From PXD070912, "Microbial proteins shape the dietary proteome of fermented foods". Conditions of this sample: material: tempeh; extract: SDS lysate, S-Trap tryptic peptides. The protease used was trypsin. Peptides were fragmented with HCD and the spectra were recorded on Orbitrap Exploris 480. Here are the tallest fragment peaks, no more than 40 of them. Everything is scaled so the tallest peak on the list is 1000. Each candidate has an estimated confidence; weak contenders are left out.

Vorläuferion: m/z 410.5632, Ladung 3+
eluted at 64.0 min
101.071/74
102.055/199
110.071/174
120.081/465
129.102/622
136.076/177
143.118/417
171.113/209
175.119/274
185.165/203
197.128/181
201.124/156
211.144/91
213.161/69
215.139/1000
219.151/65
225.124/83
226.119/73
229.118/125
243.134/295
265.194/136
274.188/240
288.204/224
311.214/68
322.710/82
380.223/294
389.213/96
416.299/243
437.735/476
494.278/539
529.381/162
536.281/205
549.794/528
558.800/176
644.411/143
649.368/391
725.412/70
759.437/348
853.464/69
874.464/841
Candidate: LEIDDDLKLR, probability 99%
Modified residues: none; Calculated monoisotopic mass: 1228.6663 Da; Mass error: +1.2 ppm; Matched intensity: 62%; Backbone bonds with an ion: 9 of 9
Labelled peaks: 102.055 is E immonium; 175.119 is y1; 201.124 is int(ID-CO); 215.139 is a2; 225.124 is b2-H2O; 229.118 is int(ID); 243.134 is b2; 265.194 is y4^2; 288.204 is y2; 322.710 is y5^2; 380.223 is y6^2; 416.299 is y3; 437.735 is y7^2; 494.278 is y8^2; 529.381 is y4; 549.794 is y9-H2O^2; 558.800 is y9^2; 644.411 is y5; 759.437 is y6; 874.464 is y7